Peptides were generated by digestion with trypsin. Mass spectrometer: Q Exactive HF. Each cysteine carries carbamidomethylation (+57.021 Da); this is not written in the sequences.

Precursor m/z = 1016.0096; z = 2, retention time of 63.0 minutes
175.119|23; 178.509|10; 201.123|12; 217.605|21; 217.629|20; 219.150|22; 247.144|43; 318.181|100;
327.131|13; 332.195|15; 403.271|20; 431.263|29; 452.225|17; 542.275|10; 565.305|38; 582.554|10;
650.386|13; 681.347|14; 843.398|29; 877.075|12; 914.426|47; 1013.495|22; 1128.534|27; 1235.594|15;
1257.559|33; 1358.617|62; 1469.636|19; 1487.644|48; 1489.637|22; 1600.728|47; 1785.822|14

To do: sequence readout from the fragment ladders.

Since the precursor at m/z 1016.0096 has charge 2+, its neutral mass is 2030.005 Da.

y ladder from the C-terminus, baseline water + proton = 19.018:
y1 175.119: +156.101 = R
y? 452.225: +277.106 = a gap, perhaps N + Y
y? 565.305: +113.080 = L/I
y? 843.398: +278.093 = a gap, perhaps D + Y, or F + M, or M + M(+15.99)
y? 914.426: +71.028 = A
y? 1013.495: +99.069 = V
y? 1128.534: +115.039 = D
y? 1257.559: +129.025 = E
y? 1358.617: +101.058 = T
y? 1487.644: +129.027 = E
y? 1600.728: +113.084 = L/I
What remains between the final y ion and the whole peptide (MH+)? 430.28 = unidentified residues

The b ladder begins at 1.007 (a proton) and is read from the N-terminus:
b2 247.144: +246.137 = a gap, perhaps F + V
b3 318.181: +71.037 = A
b4 431.263: +113.082 = L/I

Combined: [gap 246.137]ALLETEDVA[gap 278.093]L[gap 277.106]R. These steps give only the mass of each gap. L is written for L/I.

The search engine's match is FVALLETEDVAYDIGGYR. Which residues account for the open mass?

FV weighs 246.137, for the gap of 246.137.
YD weighs 278.090, for the gap of 278.093.
GGY weighs 277.106, for the gap of 277.106.
Calculated mass 2030.000 Da; observed 2030.005 Da.

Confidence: 99%
Peaks accounted for:
mz,ion
175.119,y1
452.225,y4
565.305,y5
843.398,y7
914.426,y8
1013.495,y9
1128.534,y10
1257.559,y11
1358.617,y12
1487.644,y13
1600.728,y14
247.144,b2
318.181,b3
431.263,b4
1469.636,y13-18
219.150,a2
403.271,a4